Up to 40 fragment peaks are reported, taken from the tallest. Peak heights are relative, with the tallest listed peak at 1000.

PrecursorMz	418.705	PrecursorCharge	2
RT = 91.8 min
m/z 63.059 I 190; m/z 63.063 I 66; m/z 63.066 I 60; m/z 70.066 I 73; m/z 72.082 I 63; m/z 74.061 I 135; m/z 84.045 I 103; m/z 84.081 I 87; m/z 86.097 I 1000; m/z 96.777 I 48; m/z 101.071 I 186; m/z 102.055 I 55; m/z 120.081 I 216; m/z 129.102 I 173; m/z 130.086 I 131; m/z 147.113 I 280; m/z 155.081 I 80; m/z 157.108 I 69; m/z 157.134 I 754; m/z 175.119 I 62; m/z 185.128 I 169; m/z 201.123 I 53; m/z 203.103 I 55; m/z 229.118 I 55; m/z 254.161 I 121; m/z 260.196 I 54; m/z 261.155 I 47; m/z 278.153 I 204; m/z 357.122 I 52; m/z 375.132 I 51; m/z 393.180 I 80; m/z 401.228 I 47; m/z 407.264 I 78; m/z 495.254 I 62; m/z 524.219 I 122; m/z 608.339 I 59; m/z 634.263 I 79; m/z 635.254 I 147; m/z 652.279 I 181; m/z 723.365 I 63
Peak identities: y1 +K (147.113), y2 +M (278.153), y3 +D (393.180), y4 +M (524.219), y5 +Q (652.279), b2 +AL (185.128), y1-18 (129.102), y1-17 (130.086), y5-18 (634.263), y5-17 (635.254), a2 (157.134), int. QMD (375.132), imm Q-17 (84.045), imm K-17 (84.081), imm L/I (86.097), imm Q (101.071)
Peptide call: ALQMDMK
Reliability: secure
Not ruled out: none
Modified residues: none
Monoisotopic mass: 835.3932 Da
Share of listed intensity explained: 67%
Neutral mass: 835.395 Da
Peptide ends: one end was not made by the enzyme
Order not shown by the fragments: A1-L2

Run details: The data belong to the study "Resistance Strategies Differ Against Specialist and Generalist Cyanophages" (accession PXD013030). Recorded for this sample: organism: Synechococcus; treatment: cyanophage infection. Protein cleavage by trypsin. Peptides were fragmented with HCD and the spectra were recorded on Q Exactive.